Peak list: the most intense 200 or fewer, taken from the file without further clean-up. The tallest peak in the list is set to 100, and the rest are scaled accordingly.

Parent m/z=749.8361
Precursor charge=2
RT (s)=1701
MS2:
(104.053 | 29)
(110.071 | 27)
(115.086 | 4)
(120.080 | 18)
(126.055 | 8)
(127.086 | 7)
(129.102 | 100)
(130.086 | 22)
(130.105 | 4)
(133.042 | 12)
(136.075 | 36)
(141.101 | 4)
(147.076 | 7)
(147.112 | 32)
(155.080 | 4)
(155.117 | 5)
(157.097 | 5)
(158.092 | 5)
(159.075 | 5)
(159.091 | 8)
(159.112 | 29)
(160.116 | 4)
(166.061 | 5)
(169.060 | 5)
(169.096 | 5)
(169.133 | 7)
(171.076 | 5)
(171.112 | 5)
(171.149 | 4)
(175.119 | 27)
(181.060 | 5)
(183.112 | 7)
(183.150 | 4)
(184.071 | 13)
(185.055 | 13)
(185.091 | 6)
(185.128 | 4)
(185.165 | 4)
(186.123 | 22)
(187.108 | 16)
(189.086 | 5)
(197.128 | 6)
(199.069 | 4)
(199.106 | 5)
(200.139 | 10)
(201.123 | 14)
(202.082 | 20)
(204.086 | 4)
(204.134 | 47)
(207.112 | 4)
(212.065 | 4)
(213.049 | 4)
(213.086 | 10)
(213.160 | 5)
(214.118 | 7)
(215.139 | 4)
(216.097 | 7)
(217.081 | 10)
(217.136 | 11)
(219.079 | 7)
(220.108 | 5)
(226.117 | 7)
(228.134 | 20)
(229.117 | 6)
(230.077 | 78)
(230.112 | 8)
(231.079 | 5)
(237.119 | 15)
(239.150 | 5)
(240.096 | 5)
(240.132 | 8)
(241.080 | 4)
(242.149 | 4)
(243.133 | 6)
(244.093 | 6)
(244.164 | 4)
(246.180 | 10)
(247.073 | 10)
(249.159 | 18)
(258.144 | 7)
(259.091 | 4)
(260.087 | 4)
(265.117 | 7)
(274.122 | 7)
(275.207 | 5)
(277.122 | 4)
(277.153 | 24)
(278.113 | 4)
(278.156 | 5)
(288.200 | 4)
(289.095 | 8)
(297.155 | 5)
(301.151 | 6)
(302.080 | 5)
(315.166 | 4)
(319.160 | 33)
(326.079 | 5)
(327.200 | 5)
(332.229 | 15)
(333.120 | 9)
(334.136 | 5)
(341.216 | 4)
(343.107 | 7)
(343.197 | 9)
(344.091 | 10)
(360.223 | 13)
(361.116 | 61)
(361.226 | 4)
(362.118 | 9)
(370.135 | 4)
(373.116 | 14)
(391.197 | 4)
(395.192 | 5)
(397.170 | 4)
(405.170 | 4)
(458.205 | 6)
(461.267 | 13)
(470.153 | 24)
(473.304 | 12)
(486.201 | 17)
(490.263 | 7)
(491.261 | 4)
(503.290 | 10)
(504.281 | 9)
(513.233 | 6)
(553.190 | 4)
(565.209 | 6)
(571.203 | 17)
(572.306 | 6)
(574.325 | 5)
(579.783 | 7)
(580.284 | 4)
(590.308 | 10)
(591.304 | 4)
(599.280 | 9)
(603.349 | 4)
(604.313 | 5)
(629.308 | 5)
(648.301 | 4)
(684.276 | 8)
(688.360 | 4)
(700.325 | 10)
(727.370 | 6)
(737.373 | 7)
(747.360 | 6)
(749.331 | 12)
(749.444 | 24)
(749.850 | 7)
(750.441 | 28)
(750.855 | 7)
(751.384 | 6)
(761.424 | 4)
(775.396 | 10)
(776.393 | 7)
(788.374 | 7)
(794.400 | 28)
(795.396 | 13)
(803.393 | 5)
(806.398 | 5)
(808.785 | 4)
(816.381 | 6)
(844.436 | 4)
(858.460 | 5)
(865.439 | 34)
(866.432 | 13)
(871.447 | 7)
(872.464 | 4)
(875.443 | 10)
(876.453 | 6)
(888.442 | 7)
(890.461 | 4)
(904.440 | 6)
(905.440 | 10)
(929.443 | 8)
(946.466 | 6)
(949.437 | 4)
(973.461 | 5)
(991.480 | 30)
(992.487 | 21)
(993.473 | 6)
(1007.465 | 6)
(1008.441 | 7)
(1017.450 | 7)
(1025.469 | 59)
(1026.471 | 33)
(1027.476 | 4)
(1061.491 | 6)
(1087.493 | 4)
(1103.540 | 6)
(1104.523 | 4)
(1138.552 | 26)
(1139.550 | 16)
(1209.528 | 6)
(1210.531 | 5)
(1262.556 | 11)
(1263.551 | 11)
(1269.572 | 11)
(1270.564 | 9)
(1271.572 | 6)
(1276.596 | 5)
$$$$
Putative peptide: NDMLC[Carbamidomethyl]AGFEEGKK
Match probability: 95%
Mods: carbamidomethylation on C5; Theoretical neutral mass: 1497.6592 Da; Error: -1.0 ppm; Intensity explained: 35%; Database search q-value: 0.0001; From protein: Serine protease 27 (PRSS27, Q9BQR3); Species: Homo sapiens; Precursor neutral mass: 1497.658 Da
Ions assigned: 129.102 y1-H2O; 230.077 b2; 361.116 b3; 1025.469 y9; 865.439 y8; 1026.471 y9 isotope; 147.112 y1; 104.053 immonium M; 794.400 y7; 1138.552 y10; 130.086 y1-NH3; 202.082 a2; 120.080 immonium F; 1139.550 y10 isotope; 332.229 y3; 795.396 y7 isotope; 461.267 y4; 133.042 immonium C(cam); 344.091 b3-NH3; 590.308 y5; 333.120 a3; 362.118 b3 isotope; 289.095 internal C[Carbamidomethyl]AG; 1008.441 y9-NH3; 737.373 y6; 343.107 b3-H2O; 572.306 y5-H2O; 1007.465 y9-H2O; 513.233 y9 2+; 275.207 y2; 334.136 internal GFE; 231.079 b2 isotope; 297.155 internal EGK-H2O; 213.049 b2-NH3; 1027.476 y9 2nd isotope; 130.105 y1-H2O isotope; 212.065 b2-H2O; 315.166 internal EGK

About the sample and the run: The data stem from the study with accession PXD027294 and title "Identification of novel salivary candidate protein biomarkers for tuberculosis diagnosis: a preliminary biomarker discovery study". The sample was taken from Homo sapiens. The digest was prepared with trypsin. The spectra come from Q Exactive, and fragmentation was by HCD.